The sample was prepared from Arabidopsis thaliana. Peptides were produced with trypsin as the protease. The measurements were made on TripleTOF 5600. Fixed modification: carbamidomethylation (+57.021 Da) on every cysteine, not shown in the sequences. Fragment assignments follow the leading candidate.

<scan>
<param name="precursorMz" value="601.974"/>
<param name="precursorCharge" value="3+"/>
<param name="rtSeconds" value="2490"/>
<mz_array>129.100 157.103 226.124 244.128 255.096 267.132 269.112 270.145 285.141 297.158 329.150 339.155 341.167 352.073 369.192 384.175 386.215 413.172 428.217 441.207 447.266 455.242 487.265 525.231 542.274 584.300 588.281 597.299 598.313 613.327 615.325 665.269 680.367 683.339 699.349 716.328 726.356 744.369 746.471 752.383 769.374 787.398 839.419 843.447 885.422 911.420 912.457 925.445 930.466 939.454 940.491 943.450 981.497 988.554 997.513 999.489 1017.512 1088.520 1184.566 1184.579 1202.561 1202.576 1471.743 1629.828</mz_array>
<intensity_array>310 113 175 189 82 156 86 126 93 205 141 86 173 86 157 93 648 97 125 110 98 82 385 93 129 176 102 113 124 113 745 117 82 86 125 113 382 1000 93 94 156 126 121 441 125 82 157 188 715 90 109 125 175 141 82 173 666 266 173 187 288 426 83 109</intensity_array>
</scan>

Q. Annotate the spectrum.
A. 386.215 -> y3, 487.265 -> y4, 615.325 -> y5, 744.369 -> y6, 843.447 -> y7, 930.466 -> y8, 1017.512 -> y9, 1088.520 -> y10, 1202.576 -> y11, 244.128 -> b3, 787.398 -> b9, 369.192 -> y3-NH3, 597.299 -> y5-H2O, 726.356 -> y6-H2O, 912.457 -> y8-H2O, 999.489 -> y9-H2O, 1184.566 -> y11-H2O, 297.158 -> b4-H2O, 584.300 -> b7-H2O, 769.374 -> b9-H2O, 943.450 -> b11-H2O, 129.100 -> a2, 441.207 -> int(QTPN)

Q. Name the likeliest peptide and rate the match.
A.
  GVSASTVNASSVEQTPNR, secure

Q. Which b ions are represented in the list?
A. b3 and b9.

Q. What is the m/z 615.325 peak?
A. The peak at m/z 615.325 is y5: the last 5 residues (QTPNR), charge 1+.